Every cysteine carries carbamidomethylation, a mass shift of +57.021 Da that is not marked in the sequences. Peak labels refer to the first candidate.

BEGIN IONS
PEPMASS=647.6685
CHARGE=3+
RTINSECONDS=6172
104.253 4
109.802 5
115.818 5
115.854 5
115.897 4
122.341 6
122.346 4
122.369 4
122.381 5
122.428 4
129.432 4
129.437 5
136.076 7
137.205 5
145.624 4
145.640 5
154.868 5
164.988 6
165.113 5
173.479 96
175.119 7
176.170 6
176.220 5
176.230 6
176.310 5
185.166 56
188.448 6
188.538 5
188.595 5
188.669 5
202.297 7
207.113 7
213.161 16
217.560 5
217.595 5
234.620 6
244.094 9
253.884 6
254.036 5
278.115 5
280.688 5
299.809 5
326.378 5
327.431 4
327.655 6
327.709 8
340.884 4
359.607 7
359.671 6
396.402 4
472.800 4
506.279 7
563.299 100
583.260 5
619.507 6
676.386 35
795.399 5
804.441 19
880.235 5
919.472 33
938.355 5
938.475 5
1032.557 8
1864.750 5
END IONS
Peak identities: {"y1": 175.119, "y4": 506.279, "y5": 563.299, "y6": 676.386, "y7": 804.441, "y8": 919.472, "y9": 1032.557, "b2": 213.161, "a2": 185.166, "internal DQ": 244.094, "internal NY": 278.115, "imm Y": 136.076}
ID: VISFANYNIDQIGSMIR
P(correct): 99%
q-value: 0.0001
Species: Nitratidesulfovibrio vulgaris
Precursor neutral mass: 1939.984 Da
Residues whose order the peaks leave open: V1-I2, S3-N8, S14-I16

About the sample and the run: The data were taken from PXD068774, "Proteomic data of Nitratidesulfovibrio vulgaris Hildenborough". Sample: Nitratidesulfovibrio vulgaris str. Hildenborough. Sample conditions: strain: Hildenborough DSM 644; material: whole cell pellet; treatment: no sulfamethoxazole; dose: 0 µM; medium: hydrogen, acetate, sulfate; time: day 31, late stationary phase; extract: tryptic digest of crude extract. The proteins underwent trypsin digestion. Fragmentation by HCD; spectra measured on Orbitrap Fusion.